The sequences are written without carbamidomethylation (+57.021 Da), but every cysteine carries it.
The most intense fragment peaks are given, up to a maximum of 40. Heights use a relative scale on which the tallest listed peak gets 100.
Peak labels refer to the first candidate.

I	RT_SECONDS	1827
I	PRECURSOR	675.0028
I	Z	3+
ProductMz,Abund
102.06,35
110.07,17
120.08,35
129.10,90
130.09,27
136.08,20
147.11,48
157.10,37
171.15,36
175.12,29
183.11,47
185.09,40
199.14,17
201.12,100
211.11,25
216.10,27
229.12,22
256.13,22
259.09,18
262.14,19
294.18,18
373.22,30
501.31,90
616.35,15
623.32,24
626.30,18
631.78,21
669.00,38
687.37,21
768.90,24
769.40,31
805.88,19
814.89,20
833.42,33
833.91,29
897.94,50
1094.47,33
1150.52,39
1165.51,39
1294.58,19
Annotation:
ion	m/z
a1	102.06
imm. F	120.08
y1-H2O	129.10
y1-NH3	130.09
imm. Y	136.08
y1	147.11
a2	201.12
b2-H2O	211.11
b2	229.12
EE internal	259.09
y4	501.31
y5	616.35
y10++	623.32
p-H2O+++	669.00
y11++	687.37
y12++	768.90
y12++ 13C	769.40
y13++	833.42
y14++	897.94
Peptide: EVEEYKNFRPDDPTRK (prob. 0.99)
Modified residues: none | Elemental formula: C88H135N25O30 | Calculated mass: 2021.9807 Da | Error: +2.9 ppm | Matched intensity: 56% | Species: Homo sapiens | Observed mass: 2021.987 Da | Stretches of unproven order: E1-V2, N7-D11, P13-R15

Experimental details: Material from Homo sapiens was analysed. The protein sample was treated with trypsin for digestion. Fragmented by HCD.